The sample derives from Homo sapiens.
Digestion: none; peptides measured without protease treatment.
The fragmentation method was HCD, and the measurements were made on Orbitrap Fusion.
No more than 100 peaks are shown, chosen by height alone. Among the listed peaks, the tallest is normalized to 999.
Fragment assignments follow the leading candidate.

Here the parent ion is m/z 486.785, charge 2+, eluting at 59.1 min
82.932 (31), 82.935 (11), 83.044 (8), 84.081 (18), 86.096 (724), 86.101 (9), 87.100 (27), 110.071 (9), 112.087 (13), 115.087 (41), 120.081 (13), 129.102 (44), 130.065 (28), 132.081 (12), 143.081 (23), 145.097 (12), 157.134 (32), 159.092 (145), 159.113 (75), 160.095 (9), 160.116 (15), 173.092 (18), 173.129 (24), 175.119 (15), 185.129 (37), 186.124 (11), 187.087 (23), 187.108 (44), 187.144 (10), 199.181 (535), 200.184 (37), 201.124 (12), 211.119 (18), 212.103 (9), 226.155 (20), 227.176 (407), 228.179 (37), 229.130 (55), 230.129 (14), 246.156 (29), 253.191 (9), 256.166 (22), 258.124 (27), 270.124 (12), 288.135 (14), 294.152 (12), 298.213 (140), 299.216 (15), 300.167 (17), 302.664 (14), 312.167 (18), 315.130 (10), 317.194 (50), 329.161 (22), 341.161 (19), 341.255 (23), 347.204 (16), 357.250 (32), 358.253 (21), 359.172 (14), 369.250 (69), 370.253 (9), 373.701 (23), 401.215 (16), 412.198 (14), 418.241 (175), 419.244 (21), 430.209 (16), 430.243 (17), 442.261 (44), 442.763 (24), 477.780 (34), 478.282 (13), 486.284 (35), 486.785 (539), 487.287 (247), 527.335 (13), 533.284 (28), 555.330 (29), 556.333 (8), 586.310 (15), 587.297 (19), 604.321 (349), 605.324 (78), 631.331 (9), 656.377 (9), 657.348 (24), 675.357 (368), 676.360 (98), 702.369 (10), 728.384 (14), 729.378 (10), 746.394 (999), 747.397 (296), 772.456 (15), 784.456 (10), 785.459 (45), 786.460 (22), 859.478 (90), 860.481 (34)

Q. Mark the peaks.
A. 246.156 = y2; 317.194 = y3; 418.241 = y4; 604.321 = y5; 302.664 = y5 2+; 675.357 = y6; 746.394 = y7; 373.701 = y7 2+; 859.478 = y8; 430.243 = y8 2+; 227.176 = b2; 298.213 = b3; 369.250 = b4; 555.330 = b5; 656.377 = b6; 442.261 = b8 2+; 229.130 = y2-NH3; 300.167 = y3-NH3; 401.215 = y4-NH3; 586.310 = y5-H2O; 587.297 = y5-NH3; 294.152 = y5-NH3 2+; 657.348 = y6-H2O; 728.384 = y7-H2O; 199.181 = a2; 341.255 = a4; 527.335 = a5; 477.780 = precursor-H2O 2+; 486.785 = precursor 2+; 115.087 = internal-AA-CO; 143.081 = internal-AA; 145.097 = internal-TA-CO; 157.134 = internal-LA-CO; 173.092 = internal-TA; 185.129 = internal-LA; 230.129 = internal-AW-CO; 256.166 = internal-LAA; 258.124 = internal-AW; 270.124 = internal-WT-H2O; 288.135 = internal-WT; 329.161 = internal-AAW; 341.161 = internal-AWT-H2O; 359.172 = internal-AWT; 430.209 = internal-AAWT; 86.096 = imm L/I; 112.087 = imm R-NH3; 159.092 = imm W; 87.100 = imm L/I isotope; 160.095 = imm W isotope; 200.184 = a2 isotope; 228.179 = b2 isotope; 299.216 = b3 isotope; 370.253 = b4 isotope; 419.244 = y4 isotope; 442.763 = b8 2+ isotope; 478.282 = precursor-H2O 2+ isotope; 487.287 = precursor 2+ isotope; 556.333 = b5 isotope; 605.324 = y5 isotope; 676.360 = y6 isotope; 747.397 = y7 isotope; 860.481 = y8 isotope

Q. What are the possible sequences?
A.
#1 LLAAWTARA (almost certain, 99%)

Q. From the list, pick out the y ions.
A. y2, y3, y4, y5, y6, y7 and y8.

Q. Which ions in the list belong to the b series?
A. b2, b3, b4, b5, b6 and b8.

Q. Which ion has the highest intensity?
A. For m/z 746.394, the assignment is y7: the last 7 residues (AAWTARA), charge 1+.

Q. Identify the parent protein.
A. Amyloid-beta precursor protein (APP, P05067), residues 9 to 17.